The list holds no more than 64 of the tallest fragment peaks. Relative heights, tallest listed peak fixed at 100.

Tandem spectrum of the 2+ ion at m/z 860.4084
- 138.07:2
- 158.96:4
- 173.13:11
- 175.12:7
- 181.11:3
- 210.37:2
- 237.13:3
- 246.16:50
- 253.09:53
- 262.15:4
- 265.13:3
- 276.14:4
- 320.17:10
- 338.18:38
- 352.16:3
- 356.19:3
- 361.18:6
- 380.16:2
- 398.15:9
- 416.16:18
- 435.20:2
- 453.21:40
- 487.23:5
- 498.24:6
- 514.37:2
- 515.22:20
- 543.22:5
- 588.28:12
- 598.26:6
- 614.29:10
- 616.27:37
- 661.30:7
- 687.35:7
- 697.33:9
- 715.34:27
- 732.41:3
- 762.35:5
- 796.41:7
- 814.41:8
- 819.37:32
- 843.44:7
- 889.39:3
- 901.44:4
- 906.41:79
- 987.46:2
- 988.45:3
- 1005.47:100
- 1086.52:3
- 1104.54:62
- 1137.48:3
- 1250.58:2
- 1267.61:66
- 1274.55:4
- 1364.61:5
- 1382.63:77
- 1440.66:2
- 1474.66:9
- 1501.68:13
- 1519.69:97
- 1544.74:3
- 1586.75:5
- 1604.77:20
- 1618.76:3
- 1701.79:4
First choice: TVHDYVVSGTYHDAR
Reliability: very high
Alternative assignments: none
Modifications: none
Theoretical neutral mass: 1718.8012 Da
Precursor mass error: +0.6 ppm
Share of listed intensity explained: 88%
Cleavages seen: 14 of 14
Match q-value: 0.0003
Protein's organism: Nitrososphaera viennensis
Order not shown by the fragments: none
Ions assigned: y1 175.12; y2 246.16; y3 361.18; y4 498.24; y5 661.30; y6 762.35; y7 819.37; y8 906.41; y9 1005.47; y10 1104.54; y11 1267.61; y12 1382.63; y13 1519.69; y14 1618.76; b3 338.18; b4 453.21; b5 616.27; b6 715.34; b7 814.41; b8 901.44; b13 1474.66; y9-H2O 987.46; y9-NH3 988.45; y10-H2O 1086.52; y11-NH3 1250.58; y13-H2O 1501.68; b3-H2O 320.17; b4-H2O 435.20; b5-H2O 598.26; b6-H2O 697.33; a2 173.13; a5 588.28; a6 687.35; int. VH 237.13; int. HD 253.09; int. VHD 352.16; int. HDY 416.16; int. VHDY 515.22

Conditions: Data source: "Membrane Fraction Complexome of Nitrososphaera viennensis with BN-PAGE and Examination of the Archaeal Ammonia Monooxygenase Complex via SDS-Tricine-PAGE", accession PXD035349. Sample origin: Nitrososphaera viennensis EN76. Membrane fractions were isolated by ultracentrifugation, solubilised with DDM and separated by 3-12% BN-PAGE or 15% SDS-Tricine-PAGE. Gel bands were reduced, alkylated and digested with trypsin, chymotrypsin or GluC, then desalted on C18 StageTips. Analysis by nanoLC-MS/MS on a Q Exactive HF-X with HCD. Sample details: strain: EN76; material: membrane fraction; medium: freshwater medium with ammonium chloride and pyruvate; setting: continuous bioreactor culture; extract: n-dodecyl-beta-D-maltoside solubilised membrane proteins, gel bands. The digest was prepared with trypsin. The peak lists were processed by MaxQuant, which moves fragments of known charge to their 1+ m/z.